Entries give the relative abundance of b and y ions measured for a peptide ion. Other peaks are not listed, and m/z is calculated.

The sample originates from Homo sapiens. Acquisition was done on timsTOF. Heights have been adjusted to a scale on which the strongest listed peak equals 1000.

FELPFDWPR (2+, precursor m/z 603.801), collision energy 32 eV
277.118,1000 [b2] 390.202,901 [b3] 458.251,654 [y3]
573.278,852 [y4] 720.346,432 [y5] 817.399,704 [y6]
930.483,432 [y7] 1059.526,531 [y8]

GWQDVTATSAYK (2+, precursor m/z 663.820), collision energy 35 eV
244.108,349 [b2] 310.176,651 [y2] 381.213,407 [y3]
468.245,337 [y4] 487.194,657 [b4] 569.293,663 [y5]
586.262,709 [b5] 640.330,291 [y6] 687.310,58 [b6]
741.378,1000 [y7] 840.446,430 [y8] 859.394,262 [b8]
955.473,599 [y9] 1083.532,267 [y10]

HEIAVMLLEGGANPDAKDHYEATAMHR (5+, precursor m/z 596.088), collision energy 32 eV
267.109,173 [b2] 380.193,159 [b3] 443.218,210 [y3]
451.230,268 [b4] 514.255,163 [y4] 550.298,1000 [b5]
558.256,34 [y9^2+] 615.303,98 [y5] 615.770,166 [y10^2+]
681.339,319 [b6] 686.340,149 [y6] 715.336,98 [y12^2+]
772.849,271 [y13^2+] 794.423,298 [b7] 815.383,217 [y7]
821.376,207 [y14^2+] 878.397,163 [y15^2+] 907.507,207 [b8]
913.916,264 [y16^2+] 942.426,359 [y17^2+] 970.937,407 [y18^2+]
978.446,132 [y8] 1035.458,451 [y19^2+] 1093.571,207 [b10]
1230.532,207 [y10]

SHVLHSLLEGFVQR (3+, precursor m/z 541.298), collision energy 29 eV
225.098,251 [b2] 287.658,797 [b5^2+] 303.178,502 [y2]
324.167,614 [b3] 331.174,541 [b6^2+] 387.716,469 [b7^2+]
402.246,517 [y3] 437.251,213 [b4] 444.259,517 [b8^2+]
508.780,478 [b9^2+] 537.291,285 [b10^2+] 549.314,343 [y4]
574.310,855 [b5] 593.322,198 [y10^2+] 606.336,889 [y5]
661.342,551 [b6] 699.399,382 [y12^2+] 735.378,816 [y6]
774.426,367 [b7] 848.462,1000 [y7] 961.547,237 [y8]
1048.579,237 [y9]

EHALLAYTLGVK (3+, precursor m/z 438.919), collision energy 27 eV
246.181,332 [y2] 267.109,460 [b2] 303.203,496 [y3]
338.146,680 [b3] 416.287,1000 [y4] 450.235,300 [b8^2+]
451.230,932 [b4] 517.334,712 [y5] 564.314,748 [b5]
635.351,783 [b6] 680.398,546 [y6] 751.435,122 [y7]
798.414,178 [b7] 899.462,71 [b8] 1069.568,181 [b10]

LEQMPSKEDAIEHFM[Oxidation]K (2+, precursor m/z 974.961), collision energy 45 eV
578.276,822 [y4] 707.318,849 [y5] 943.455,1000 [b8]
1006.466,932 [y8] 1371.646,329 [b12] 1447.689,726 [y12]

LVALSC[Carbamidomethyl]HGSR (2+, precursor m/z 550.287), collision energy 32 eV
284.197,343 [b3] 456.231,301 [y4] 616.262,60 [y5]
703.294,1000 [y6] 781.403,361 [b7] 816.378,145 [y7]
887.415,621 [y8] 986.484,193 [y9]

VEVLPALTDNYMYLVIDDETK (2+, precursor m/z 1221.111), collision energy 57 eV
328.187,766 [b3] 441.271,670 [b4] 492.230,766 [y4]
607.257,670 [y5] 609.361,319 [b6] 938.519,575 [b9]
1226.597,1000 [y10]

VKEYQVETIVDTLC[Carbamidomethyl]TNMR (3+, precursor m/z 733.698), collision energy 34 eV
341.144,865 [y5^2+] 397.686,444 [y6^2+] 420.202,365 [y3]
489.251,698 [b8^2+] 521.250,611 [y4] 545.793,722 [b9^2+]
555.258,492 [y9^2+] 648.335,540 [b5] 652.840,690 [b11^2+]
681.281,1000 [y5] 747.404,762 [b6] 794.365,230 [y6]
876.446,365 [b7] 895.412,381 [y7] 977.494,270 [b8]
1010.439,357 [y8] 1090.578,87 [b9] 1109.508,95 [y9]
1189.646,373 [b10] 1222.592,222 [y10] 1304.673,246 [b11]
1405.721,428 [b12]